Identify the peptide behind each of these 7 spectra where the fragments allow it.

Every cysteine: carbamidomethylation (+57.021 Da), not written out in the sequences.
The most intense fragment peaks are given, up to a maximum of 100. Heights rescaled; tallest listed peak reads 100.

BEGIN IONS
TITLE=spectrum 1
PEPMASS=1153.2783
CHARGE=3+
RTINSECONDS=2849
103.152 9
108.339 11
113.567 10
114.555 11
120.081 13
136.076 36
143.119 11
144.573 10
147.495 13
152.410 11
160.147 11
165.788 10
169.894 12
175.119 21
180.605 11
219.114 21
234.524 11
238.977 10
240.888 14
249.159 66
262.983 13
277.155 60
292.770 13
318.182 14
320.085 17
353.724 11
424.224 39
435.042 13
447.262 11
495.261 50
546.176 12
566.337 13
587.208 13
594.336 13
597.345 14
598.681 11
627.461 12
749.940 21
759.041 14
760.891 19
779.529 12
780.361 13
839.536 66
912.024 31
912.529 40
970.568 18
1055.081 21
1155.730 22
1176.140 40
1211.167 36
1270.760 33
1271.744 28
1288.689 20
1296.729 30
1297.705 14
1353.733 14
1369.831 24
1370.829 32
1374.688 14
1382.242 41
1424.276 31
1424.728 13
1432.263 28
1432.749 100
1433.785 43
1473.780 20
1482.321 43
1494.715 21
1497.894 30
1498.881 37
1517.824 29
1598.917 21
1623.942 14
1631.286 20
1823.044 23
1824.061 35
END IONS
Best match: YLFAVTGN[+0.9840]GLANQGNNPEVQVDTSKPDILILR
Confidence in the match: 30%
Lower-ranked matches: YLFAVTGNGLANQGNN[+0.9840]PEVQVDTSKPDILILR (prob. 25%); YLFAVTGNGLANQGN[+0.9840]NPEVQVDTSKPDILILR (prob. 20%); YLFAVTGNGLANQGNNPEVQVDTSKPDILILR isolated at M+1 (prob. 5%)
Measured neutral mass: 3456.813 Da
Annotation for the first candidate:
120.081: imm(F)
136.076: imm(Y)
175.119: y(1)
249.159: a(2)
277.155: b(2)
318.182: FAV internal
424.224: b(3)
495.261: b(4)
566.337: a(5)
594.336: b(5)
627.461: y(5)
839.536: y(7)
912.024: y(16)++
912.529: y(16)++ M+1
1155.730: y(10)
1211.167: y(22)++
1270.760: y(11)
1353.733: y(25)++
1369.831: y(12)
1370.829: y(12) M+1
1382.242: y(26)++
1432.749: y(27)++
1473.780: y(28)-NH3++
1497.894: y(13)
1517.824: y(29)++
1823.044: y(16)
1824.061: y(16) M+1

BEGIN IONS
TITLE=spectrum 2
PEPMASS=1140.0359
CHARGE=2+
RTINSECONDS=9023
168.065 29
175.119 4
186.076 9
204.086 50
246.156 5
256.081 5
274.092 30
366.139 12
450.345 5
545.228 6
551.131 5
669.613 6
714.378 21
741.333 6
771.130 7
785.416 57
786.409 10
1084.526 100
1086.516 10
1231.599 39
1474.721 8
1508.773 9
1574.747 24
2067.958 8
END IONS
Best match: LPDGSSFTNQFPSDAPLEEAR isolated at M+1
Confidence in the match: 90%
Share of listed intensity explained: 54%
Measured neutral mass: 2278.057 Da (M+1 peak)
Stretches of unproven order: L1-F7, T8-Q10, P12-D14, P16-E19
Annotation:
175.119: y(1)
246.156: y(2)
714.378: y(6)
785.416: y(7)
1084.526: y(10)
1231.599: y(11)
1574.747: y(14)

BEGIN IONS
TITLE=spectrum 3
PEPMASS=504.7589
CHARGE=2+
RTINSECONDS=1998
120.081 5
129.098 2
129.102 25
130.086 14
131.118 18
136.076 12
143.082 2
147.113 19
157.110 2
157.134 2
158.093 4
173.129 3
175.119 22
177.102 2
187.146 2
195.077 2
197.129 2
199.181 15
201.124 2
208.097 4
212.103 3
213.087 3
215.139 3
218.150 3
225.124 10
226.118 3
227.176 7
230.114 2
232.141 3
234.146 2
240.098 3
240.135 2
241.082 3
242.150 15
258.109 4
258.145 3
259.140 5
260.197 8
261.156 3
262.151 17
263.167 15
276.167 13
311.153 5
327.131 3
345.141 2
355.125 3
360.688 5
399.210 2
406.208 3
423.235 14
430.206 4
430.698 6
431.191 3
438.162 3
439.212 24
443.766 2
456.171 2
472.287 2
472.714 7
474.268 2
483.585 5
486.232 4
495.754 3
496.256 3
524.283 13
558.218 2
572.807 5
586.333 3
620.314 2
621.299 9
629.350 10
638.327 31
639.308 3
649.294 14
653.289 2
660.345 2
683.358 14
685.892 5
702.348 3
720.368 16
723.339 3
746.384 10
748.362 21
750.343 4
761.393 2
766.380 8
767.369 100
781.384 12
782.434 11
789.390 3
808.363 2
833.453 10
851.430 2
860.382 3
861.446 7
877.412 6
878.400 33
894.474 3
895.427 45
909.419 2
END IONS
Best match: IQQ[+0.9840]NTFTR
Confidence in the match: 98%
Precursor mass error: -0.4 ppm
Share of listed intensity explained: 47%
Measured neutral mass: 1007.503 Da
Stretches of unproven order: none
Annotation:
120.081: imm(F)
157.110: y(1)-H2O
158.093: y(1)-NH3
175.119: y(1)
225.124: b(2)-NH3
230.114: QQ[+0.9840]-CO internal
242.150: b(2)
258.109: QQ[+0.9840] internal
259.140: y(2)-NH3
276.167: y(2)
311.153: y(5)-NH3++
327.131: Q[+0.9840]NT-H2O internal
345.141: Q[+0.9840]NT internal
406.208: y(3)-NH3
423.235: y(3)
439.212: y(7)-H2O++
495.754: precursor-H2O++
496.256: precursor-H2O++ M+1
524.283: y(4)
620.314: y(5)-H2O
621.299: y(5)-NH3
638.327: y(5)
750.343: y(6)-NH3
767.369: y(6)
877.412: y(7)-H2O
878.400: y(7)-NH3
895.427: y(7)

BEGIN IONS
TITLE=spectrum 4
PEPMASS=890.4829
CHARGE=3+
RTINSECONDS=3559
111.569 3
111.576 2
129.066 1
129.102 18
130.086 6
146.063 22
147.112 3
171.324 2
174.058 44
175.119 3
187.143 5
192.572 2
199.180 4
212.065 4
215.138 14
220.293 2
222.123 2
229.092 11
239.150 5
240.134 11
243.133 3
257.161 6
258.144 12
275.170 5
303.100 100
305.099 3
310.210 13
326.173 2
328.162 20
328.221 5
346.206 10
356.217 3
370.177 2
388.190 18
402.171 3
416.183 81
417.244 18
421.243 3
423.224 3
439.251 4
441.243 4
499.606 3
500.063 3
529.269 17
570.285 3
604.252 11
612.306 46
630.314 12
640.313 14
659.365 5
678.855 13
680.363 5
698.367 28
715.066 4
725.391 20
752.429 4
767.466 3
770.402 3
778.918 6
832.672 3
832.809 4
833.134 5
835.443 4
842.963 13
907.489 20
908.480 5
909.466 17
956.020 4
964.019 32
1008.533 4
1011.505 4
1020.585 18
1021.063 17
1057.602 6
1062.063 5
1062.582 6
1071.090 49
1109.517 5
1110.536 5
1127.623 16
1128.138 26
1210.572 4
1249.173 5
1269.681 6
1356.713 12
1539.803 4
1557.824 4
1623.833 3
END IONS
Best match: [+42.0106]-MELITILEKTVSPDRLELEAAQK
Confidence in the match: 99%
Precursor mass error: -3.3 ppm
Share of listed intensity explained: 68%
Measured neutral mass: 2668.427 Da
Stretches of unproven order: T10-V11, P13-D14, R15-E17
Annotation:
129.102: y(1)-H2O
130.086: y(1)-NH3
146.063: a(1)
147.112: y(1)
174.058: b(1)
187.143: IT-CO internal
215.138: IT internal
243.133: EL internal
257.161: y(2)-H2O
258.144: y(2)-NH3
275.170: y(2)
303.100: b(2)
310.210: LIT-H2O internal
328.221: LIT internal
346.206: y(3)
356.217: ELI internal
388.190: a(3)
416.183: b(3)
417.244: y(4)
529.269: b(4)
612.306: b(5)-H2O
630.314: b(5)
659.365: y(6)
678.855: y(12)++
725.391: b(6)-H2O
770.402: y(7)-H2O
778.918: y(14)++
842.963: y(15)++
907.489: y(16)++
964.019: y(17)++
1057.602: y(9)
1062.582: b(18)++
1071.090: y(19)++
1127.623: y(20)++
1269.681: y(11)
1356.713: y(12)
1539.803: y(14)-NH3

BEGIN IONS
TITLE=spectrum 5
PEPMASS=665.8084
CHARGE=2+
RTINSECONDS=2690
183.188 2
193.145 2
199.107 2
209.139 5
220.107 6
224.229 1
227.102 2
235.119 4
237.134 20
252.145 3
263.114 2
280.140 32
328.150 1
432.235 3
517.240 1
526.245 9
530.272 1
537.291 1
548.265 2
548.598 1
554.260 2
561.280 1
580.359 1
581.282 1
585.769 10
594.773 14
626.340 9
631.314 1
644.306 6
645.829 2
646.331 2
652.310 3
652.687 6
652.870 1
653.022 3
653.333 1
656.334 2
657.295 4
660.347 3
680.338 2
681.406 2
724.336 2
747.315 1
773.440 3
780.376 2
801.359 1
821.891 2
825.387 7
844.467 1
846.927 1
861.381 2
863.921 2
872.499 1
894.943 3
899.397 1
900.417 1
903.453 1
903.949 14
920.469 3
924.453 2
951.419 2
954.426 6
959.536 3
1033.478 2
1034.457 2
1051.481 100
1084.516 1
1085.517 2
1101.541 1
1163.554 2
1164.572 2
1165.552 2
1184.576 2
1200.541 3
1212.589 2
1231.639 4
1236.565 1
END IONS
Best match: [+43.0058]-VHPETYEWAR
Confidence in the match: 99%
Precursor mass error: -6.0 ppm
Share of listed intensity explained: 56%
Measured neutral mass: 1329.602 Da
Stretches of unproven order: W8-R10
Annotation:
199.107: PE-CO internal
227.102: PE internal
235.119: HP internal
252.145: a(2)
280.140: b(2)
328.150: PET internal
432.235: y(3)
517.240: y(8)-H2O++
526.245: y(8)++
561.280: y(4)
585.769: y(9)-H2O++
594.773: y(9)++
657.295: precursor-NH3++
724.336: y(5)
825.387: y(6)
954.426: y(7)
1033.478: y(8)-H2O
1034.457: y(8)-NH3
1051.481: y(8)

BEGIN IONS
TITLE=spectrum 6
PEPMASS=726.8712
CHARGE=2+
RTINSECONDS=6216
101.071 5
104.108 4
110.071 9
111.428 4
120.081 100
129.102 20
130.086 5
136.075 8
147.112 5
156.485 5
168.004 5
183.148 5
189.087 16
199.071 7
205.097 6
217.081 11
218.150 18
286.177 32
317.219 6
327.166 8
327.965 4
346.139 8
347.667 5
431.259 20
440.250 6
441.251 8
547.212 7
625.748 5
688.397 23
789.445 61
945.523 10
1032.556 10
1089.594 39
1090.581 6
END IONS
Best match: N[+0.9840]TFGSGVTSAVNVAK
Confidence in the match: 99%
Precursor mass error: +1.5 ppm
Share of listed intensity explained: 76%
Measured neutral mass: 1451.728 Da
Stretches of unproven order: N1-T2, G6-V7, S9-V11
Annotation:
120.081: imm(F)
129.102: y(1)-H2O
130.086: y(1)-NH3
147.112: y(1)
189.087: a(2)
199.071: b(2)-H2O
205.097: FG internal
217.081: b(2)
218.150: y(2)
317.219: y(3)
346.139: b(3)-H2O
431.259: y(4)
547.212: b(6)-H2O
688.397: y(7)
789.445: y(8)
945.523: y(10)
1032.556: y(11)
1089.594: y(12)

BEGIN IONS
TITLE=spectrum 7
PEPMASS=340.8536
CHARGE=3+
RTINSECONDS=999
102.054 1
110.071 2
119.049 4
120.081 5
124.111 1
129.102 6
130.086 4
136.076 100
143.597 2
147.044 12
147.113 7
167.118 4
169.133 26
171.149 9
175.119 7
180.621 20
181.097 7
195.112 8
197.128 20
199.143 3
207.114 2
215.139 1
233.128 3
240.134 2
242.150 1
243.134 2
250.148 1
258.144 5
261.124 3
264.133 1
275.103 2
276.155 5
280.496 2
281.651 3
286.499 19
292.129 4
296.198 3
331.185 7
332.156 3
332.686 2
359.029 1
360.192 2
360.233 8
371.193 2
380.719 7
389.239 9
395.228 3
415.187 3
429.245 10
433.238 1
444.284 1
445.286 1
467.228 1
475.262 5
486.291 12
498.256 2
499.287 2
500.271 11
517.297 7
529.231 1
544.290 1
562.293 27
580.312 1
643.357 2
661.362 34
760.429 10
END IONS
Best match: YPVVSDGKR
Confidence in the match: 99%
Precursor mass error: -1.0 ppm
Share of listed intensity explained: 69%
Measured neutral mass: 1019.539 Da
Stretches of unproven order: G7-K8
Annotation:
136.076: imm(Y)
143.597: y(2)-NH3++
169.133: PV-CO internal
171.149: VV-CO internal
175.119: y(1)
180.621: y(3)++
197.128: PV internal
199.143: VV internal
233.128: a(2)
261.124: b(2)
281.651: y(5)++
286.499: y(8)+++
296.198: PVV internal
331.185: y(6)++
360.192: b(3)
360.233: y(3)
380.719: y(7)++
429.245: y(8)++
475.262: y(4)
498.256: PVVSD internal
562.293: y(5)
643.357: y(6)-H2O
661.362: y(6)
760.429: y(7)

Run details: The sample comes from Homo sapiens. The peptides come from proteins digested with trypsin. How were the ions fragmented? By HCD.